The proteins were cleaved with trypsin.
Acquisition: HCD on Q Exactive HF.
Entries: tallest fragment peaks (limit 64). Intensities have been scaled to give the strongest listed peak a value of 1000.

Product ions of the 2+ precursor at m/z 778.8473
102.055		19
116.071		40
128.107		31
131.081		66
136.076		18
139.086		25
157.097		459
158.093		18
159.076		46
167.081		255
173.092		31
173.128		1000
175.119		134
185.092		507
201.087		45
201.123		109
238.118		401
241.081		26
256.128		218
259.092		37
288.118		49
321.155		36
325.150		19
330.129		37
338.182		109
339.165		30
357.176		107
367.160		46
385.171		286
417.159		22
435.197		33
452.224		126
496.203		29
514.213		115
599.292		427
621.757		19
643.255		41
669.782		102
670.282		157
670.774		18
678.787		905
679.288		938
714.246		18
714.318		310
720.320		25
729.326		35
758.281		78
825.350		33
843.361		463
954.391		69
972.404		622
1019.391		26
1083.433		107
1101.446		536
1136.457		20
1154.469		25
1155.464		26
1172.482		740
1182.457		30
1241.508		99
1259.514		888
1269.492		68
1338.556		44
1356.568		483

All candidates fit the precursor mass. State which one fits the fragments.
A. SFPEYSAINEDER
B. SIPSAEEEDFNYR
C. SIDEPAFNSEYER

Option B. Matched b and y ions by option: 1 for A, 11 for B and 4 for C.

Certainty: 99%
Fragment annotation: a2+ at 173.128 | y11++ iso1 at 679.288 | y11++ at 678.787 | y10+ at 1259.514 | y9+ at 1172.482 | y7+ at 972.404 | y8+ at 1101.446 | int PS at 185.092 | y11+ at 1356.568 | int PS-CO at 157.097 | y4+ at 599.292 | int PSA-H2O at 238.118 | int PSAE at 385.171 | int PS-H2O at 167.081 | int PSA at 256.128 | y11-H2O++ iso1 at 670.282 | y1+ at 175.119 | y3+ at 452.224 | int PSAEE at 514.213 | y2+ at 338.182 | b2+ at 201.123 | y8-H2O+ at 1083.433 | y11-H2O++ at 669.782 | y10-H2O+ at 1241.508 | y7-H2O+ at 954.391 | int SA-CO at 131.081 | int SAE at 288.118 | int SA at 159.076 | int AE at 201.087 | y11-H2O+ at 1338.556 | int PSAEEE at 643.255 | int AEE at 330.129 | int EE at 259.092 | y2-NH3+ at 321.155 | y3-NH3+ at 435.197 | int AE-CO at 173.092 | y9-NH3+ at 1155.464 | int EE-H2O at 241.081 | y9-H2O+ at 1154.469 | int SAEE at 417.159 | immonium E at 102.055 | y1-NH3+ at 158.093 | immonium Y at 136.076